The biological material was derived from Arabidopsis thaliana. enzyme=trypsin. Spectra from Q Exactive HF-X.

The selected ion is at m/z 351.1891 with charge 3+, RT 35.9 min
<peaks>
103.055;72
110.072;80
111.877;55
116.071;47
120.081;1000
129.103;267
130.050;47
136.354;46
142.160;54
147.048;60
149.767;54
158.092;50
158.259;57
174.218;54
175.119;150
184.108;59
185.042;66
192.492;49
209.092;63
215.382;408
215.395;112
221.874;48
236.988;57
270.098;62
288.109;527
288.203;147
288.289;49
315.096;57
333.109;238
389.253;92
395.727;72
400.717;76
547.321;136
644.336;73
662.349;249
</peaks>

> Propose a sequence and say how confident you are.
FNKDGTTIR
Confidence in the match: 0.99

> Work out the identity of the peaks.
175.119 → y1
288.203 → y2
389.253 → y3
547.321 → y5
662.349 → y6
395.727 → y7^2
158.092 → y1-NH3
644.336 → y6-H2O
120.081 → immonium F

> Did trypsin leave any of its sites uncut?
1; cleavage was missed after K3.